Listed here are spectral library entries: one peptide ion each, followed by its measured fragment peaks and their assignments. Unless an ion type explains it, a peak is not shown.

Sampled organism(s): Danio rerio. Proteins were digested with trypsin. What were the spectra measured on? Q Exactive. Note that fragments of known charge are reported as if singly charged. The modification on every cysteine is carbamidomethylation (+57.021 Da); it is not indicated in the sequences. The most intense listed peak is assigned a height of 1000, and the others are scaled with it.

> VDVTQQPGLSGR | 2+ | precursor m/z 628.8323
586.330;1000 [y6]
714.389;299 [y7]
842.446;258 [y8]
943.495;228 [y9]
215.102;205 [b2]
155.082;178 [int(PG)]
127.087;153 [int(PG-CO)]
175.119;150 [y1]
230.113;143 [int(TQ)]
314.169;129 [b3]
101.071;116 [Q immonium]
201.122;104 [int(VT)]
183.113;84 [int(VT-H2O)]
257.126;79 [int(QQ)]
187.107;73 [a2]
697.359;72 [y7-NH3]
825.416;69 [b8]
319.172;69 [y3]
397.208;68 [b4-H2O]
355.196;65 [int(PGLS)]
415.219;51 [b4]
358.171;41 [int(TQQ)]
824.431;39 [y8-H2O]
173.128;34 [int(VT-CO)]
671.339;29 [b6]
Reliability: 99%

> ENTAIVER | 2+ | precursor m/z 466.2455
403.229;1000 [y3]
516.313;910 [y4]
587.351;511 [y5]
688.396;450 [y6]
175.119;448 [y1]
327.130;318 [b3-H2O]
226.082;239 [b2-H2O]
304.161;180 [y2]
244.093;159 [b2]
398.166;133 [b4-H2O]
155.081;110 [int(TA-H2O)]
102.055;100 [a1]
173.092;94 [int(TA)]
185.164;62 [int(IV-CO)]
145.097;61 [int(TA-CO)]
216.097;47 [a2]
227.065;44 [b2-NH3]
185.128;39 [int(AI)]
457.240;35 [prec-H2O++]
157.133;34 [int(AI-CO)]
213.160;34 [int(IV)]
345.141;30 [b3]
286.175;28 [int(TAI)]
Reliability: 99%